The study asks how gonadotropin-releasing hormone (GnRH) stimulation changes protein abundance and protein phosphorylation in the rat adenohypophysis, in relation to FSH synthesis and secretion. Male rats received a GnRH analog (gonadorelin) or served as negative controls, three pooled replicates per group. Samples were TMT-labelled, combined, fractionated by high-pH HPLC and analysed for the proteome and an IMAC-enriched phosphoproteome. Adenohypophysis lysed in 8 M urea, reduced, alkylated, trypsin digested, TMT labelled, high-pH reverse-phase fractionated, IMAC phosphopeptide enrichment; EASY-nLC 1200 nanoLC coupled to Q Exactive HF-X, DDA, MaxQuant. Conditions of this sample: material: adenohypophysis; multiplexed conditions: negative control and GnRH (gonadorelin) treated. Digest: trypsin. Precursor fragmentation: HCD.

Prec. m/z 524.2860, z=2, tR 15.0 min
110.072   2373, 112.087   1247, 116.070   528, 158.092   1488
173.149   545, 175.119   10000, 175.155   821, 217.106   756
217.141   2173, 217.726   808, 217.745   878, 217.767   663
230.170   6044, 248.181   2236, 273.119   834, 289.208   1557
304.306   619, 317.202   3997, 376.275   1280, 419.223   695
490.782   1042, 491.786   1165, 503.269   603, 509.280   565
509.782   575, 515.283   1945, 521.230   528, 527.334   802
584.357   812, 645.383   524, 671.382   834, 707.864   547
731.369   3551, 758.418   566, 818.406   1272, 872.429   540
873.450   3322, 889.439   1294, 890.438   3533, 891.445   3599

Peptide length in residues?
Length: 8 residues.

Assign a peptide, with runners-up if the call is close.
(tmt)-SPLGSSDR [99%]

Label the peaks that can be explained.
112.087 is immonium R-NH3, 158.092 is y1-NH3, 175.119 is y1, 230.170 is cleaved tag, 273.119 is y2-NH3, 289.208 is a1, 317.202 is b1, 515.283 is prec-H2O^2+, 521.230 is y5, 527.334 is b3, 584.357 is b4, 671.382 is b5, 731.369 is y7, 758.418 is b6, 873.450 is b7

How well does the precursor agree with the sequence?
The deviation from the calculated m/z of 524.2852 is +1.4 ppm.